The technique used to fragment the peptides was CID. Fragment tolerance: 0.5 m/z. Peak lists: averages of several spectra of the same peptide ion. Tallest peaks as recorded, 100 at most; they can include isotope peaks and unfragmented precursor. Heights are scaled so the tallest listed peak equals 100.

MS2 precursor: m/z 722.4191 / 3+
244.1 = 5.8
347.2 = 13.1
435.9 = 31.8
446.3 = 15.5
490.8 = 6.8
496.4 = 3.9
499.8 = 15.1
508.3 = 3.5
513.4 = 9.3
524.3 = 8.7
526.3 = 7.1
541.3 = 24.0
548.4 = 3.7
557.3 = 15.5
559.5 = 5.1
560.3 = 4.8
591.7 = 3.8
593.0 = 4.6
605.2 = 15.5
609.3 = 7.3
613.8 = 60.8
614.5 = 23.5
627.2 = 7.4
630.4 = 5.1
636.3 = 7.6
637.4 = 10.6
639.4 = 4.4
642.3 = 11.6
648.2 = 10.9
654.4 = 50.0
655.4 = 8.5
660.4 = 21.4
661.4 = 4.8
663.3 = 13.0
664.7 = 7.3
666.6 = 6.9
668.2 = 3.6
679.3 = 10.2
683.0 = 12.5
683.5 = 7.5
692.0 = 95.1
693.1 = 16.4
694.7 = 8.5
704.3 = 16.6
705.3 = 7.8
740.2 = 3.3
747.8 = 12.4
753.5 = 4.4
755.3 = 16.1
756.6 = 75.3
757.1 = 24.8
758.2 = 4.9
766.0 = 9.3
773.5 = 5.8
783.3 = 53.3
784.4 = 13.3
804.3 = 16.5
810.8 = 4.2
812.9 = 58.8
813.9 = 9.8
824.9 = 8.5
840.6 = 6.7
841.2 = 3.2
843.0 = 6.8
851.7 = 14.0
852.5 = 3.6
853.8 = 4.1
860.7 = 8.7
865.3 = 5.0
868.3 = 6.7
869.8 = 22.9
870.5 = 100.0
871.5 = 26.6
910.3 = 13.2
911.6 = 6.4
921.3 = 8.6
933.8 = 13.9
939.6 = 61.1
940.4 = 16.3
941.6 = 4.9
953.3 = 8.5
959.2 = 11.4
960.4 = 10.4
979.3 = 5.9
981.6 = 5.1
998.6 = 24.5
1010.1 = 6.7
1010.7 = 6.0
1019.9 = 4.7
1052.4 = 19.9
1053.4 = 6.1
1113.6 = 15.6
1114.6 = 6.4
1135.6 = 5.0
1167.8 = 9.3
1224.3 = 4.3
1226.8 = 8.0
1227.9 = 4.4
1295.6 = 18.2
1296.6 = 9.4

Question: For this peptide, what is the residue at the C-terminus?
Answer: Lysine, written K.

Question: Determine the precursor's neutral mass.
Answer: In daltons, 2164.235, from (m/z − 1.00728) × 3.

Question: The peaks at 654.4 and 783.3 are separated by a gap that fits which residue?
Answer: The residue matching the gap of 128.9 is glutamate (E), residue mass 129.0.

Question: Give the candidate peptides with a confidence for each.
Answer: {"GIEQLLEGVLDQPITLVVTK": "secure"}

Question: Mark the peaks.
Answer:
y8	870.5
y13^2	692.0
y14^2	756.6
b9	939.6
y11^2	613.8
y15^2	812.9
b7	783.3
b6	654.4
y8^2	435.9
y8 iso1	871.5
y9	998.6
b5	541.3
y16^2	869.8
y6	660.4
b12	1295.6
b9 iso1	940.4
y10	1113.6
y4	446.3
y10^2	557.3
y9^2	499.8
y17^2	933.8
b7 iso1	784.4
b17^2	910.3
y3	347.2
y12^2	663.3
y13-H2O^2	683.0
b12^2	648.2
b6-NH3	637.4
b12 iso1	1296.6
b5-NH3	524.3
b16^2 or y16-H2O^2	860.7
b6 iso1	655.4
y11	1226.8
b6-H2O	636.3
b19^2	1010.1
y10 iso1	1114.6
y7	773.5
y9-NH3	981.6
y6 iso1	661.4
b14^2	753.5
y11 iso1	1227.9

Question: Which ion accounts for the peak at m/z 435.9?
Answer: m/z: 435.9 | Ion: y8^2 | Description: the last 8 residues (PITLVVTK), charge 2+

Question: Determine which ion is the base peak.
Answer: The m/z 870.5 peak is y8, meaning the last 8 residues (PITLVVTK), charge 1+.